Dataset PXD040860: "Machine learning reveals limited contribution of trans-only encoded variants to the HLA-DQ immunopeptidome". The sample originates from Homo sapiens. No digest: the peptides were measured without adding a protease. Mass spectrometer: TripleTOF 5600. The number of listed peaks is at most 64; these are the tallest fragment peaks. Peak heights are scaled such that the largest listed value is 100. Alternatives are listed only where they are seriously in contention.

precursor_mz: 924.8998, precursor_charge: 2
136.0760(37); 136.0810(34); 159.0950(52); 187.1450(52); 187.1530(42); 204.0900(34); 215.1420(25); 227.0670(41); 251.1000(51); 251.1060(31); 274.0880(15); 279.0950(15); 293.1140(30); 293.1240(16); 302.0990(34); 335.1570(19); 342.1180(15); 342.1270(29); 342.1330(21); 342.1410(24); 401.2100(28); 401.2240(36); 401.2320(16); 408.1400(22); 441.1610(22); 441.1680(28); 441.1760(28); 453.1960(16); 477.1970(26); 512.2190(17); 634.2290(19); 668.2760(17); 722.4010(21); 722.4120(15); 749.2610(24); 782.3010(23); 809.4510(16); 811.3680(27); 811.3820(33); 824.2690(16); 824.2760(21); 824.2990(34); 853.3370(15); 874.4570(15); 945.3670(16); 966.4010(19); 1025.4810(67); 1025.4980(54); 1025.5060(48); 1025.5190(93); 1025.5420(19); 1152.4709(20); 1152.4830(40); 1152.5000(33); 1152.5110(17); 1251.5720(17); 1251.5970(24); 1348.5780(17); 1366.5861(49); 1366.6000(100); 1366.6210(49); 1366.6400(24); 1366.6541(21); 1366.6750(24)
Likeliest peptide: TIWLAHSTDPEDYEDG
Posterior probability: 90%
PTMs: none
Chemical formula: C81H113N19O31
Cleavages seen: 6 of 15
Protein match: Sortilin (SORT1, Q99523)
Taxon: Homo sapiens
Observed mass: 1847.785 Da
Order not fixed by the main ion series: T1-I2, L4-H6, S7-D9, P10-E11, Y13-G16
Annotated peaks: 824.30 [y7], 215.14 [b2], 401.22 [b3], 722.40 [b6], 1025.51 [b9], 1251.60 [b11], 1366.62 [b12], 302.10 [y3-H2O], 187.15 [a2], 136.08 [imm Y]